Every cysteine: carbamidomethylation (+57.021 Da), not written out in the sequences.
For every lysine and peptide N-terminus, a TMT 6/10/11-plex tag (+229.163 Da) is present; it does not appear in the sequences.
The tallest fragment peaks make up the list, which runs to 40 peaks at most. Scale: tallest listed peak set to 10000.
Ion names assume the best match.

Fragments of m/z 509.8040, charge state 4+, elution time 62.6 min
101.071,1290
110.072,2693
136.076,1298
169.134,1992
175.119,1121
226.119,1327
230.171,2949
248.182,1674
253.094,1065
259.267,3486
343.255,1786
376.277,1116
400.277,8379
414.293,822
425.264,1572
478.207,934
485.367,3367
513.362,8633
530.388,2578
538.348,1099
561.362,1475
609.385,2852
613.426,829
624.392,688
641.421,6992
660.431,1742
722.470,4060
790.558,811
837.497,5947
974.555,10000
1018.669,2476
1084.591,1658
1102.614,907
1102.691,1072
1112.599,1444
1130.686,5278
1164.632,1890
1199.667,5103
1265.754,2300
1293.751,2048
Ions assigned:
101.071  Q immonium
110.072  H immonium
175.119  y1
226.119  int. QP
230.171  intact tag
253.094  int. HD
343.255  b1
400.277  b2
425.264  y3
478.207  int. PQHD
485.367  a3
513.362  b3
538.348  y4
609.385  y5
613.426  a4
624.392  b4-NH3
641.421  b4
722.470  y6
837.497  y7
974.555  y8
1102.614  y9
1199.667  y10
Hits:
  LGIQPVPQHDIAIHLR [99%]
Formula: C90[13C]4H155N26[15N]O23
Mass error: -1.2 ppm
Share of listed intensity explained: 68%
Backbone bonds with an ion: 13 of 15
Order not fixed by the main ion series: P5-V6, H14-L15

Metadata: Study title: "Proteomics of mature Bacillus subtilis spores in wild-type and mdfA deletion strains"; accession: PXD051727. Sample origin: Bacillus subtilis PY79. Experimental condition: strain: PY79; material: mature spores; extract: high pH reversed-phase peptide fraction; fraction: 6. The sample was digested using trypsin. Mass spectrometer: Orbitrap Fusion.